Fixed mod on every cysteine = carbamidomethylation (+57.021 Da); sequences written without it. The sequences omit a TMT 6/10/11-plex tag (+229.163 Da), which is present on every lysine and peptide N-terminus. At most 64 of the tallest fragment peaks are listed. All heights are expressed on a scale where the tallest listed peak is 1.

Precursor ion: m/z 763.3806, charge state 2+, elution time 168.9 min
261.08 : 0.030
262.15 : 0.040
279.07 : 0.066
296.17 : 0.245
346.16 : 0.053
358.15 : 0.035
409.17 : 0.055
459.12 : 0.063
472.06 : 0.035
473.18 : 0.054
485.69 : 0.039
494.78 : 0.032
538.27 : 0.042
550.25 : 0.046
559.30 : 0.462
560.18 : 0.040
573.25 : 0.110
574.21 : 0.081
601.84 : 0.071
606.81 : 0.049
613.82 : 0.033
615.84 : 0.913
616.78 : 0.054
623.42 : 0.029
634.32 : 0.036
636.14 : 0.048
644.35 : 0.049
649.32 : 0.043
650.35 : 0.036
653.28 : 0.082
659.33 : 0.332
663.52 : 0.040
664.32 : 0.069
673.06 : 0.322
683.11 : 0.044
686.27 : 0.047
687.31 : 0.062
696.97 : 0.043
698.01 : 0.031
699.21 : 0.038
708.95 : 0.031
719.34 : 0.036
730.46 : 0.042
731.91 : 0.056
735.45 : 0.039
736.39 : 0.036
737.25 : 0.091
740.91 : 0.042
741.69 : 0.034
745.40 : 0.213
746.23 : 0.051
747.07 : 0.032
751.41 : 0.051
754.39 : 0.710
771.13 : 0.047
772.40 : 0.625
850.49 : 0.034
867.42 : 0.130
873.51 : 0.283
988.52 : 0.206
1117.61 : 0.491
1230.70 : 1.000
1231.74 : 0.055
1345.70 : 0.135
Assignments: y2 +NY (296.17), y3 +I (409.17), y4 +E (538.27), y5 +D (653.28), y7 +IT (867.42), b1 +Q (358.15), b2 +D (473.18), b4 +SV (659.33), b5 +I (772.40), b6 +T (873.51), b7 +D (988.52), b8 +E (1117.61), b9 +I (1230.70), y2-17 (279.07), y6-17 (737.25), y7-17 (850.49), b9 isotope (1231.74)
Candidate peptides:
1. QDSVITDEINY, very high
Formula: C63[13C]4H105N14[15N]O25; Calculated monoisotopic mass: 1524.7511 Da; Precursor error: -2.9 ppm; Intensity explained: 45%; Bonds covered: 8 of 10; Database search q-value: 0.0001; Neutral mass: 1524.747 Da; Specificity: one end was not made by the enzyme; Order not fixed by the main ion series: S3-V4, N10-Y11

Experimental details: Species of origin: Rattus norvegicus. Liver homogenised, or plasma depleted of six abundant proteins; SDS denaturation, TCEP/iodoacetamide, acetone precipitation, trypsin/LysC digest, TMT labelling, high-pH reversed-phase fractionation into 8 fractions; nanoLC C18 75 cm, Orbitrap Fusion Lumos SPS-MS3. Recorded for this sample: strain: Han Wistar (RjHan:WI); time: 12 weeks on diet; diet: CDAA and CSAA animals mixed in one TMT plex. The sample was digested using trypsin. Tandem mass spectra were obtained on Orbitrap Fusion Lumos by means of CID fragmentation. Fragments were measured at unit resolution, so match them within 0.5 m/z.